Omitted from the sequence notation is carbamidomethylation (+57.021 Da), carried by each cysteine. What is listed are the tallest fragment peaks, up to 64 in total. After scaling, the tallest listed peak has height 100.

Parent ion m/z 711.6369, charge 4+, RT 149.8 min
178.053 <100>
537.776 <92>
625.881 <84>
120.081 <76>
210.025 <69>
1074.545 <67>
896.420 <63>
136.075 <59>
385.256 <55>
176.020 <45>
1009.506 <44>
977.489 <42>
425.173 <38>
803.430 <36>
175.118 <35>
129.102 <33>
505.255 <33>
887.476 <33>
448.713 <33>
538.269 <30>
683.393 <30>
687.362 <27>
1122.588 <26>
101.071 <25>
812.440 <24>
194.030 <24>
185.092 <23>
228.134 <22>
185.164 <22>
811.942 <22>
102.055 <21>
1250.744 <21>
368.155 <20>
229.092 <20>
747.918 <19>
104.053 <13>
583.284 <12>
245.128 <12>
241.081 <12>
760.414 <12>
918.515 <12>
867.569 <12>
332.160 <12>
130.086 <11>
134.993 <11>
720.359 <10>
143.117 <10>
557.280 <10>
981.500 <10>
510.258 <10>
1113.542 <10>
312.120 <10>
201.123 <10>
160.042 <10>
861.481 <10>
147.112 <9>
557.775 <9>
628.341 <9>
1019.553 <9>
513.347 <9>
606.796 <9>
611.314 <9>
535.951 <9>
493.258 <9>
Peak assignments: 175.118 y1+ | 385.256 y3+ | 513.347 y4+ | 867.569 y7+ | 1250.744 y11+ | 625.881 y11++ | 683.393 y12++ | 747.918 y13++ | 811.942 y14++ | 861.481 y15++ | 583.284 b5+ | 896.420 b8+ | 448.713 b8++ | 1009.506 b9+ | 505.255 b9++ | 1122.588 b10+ | 803.430 y14-NH3++ | 101.071 imm Q | 102.055 imm E | 812.440 y14++ 13C
Shortlist:
1. RPDVDQQGLLVQEDPTGQLQLKPLR (prob. 99%)
PTMs: none; Theoretical neutral mass: 2842.5301 Da; Bonds covered: 12 of 24; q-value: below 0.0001; Organism: Homo sapiens; Neutral mass: 2842.518 Da; Residues whose order the peaks leave open: R1-D5, Q6-G8, P15-Q18, L19-L21, P23-L24

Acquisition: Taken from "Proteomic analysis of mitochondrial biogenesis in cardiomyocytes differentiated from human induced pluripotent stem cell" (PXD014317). Organisms in this study: Homo sapiens and Mus musculus. The sample: material: iPSC-derived cardiomyocytes; time: day 105 of differentiation; extract: mitochondria-enriched protein extract. Proteins were subjected to digestion with trypsin. What were the spectra measured on? Q Exactive.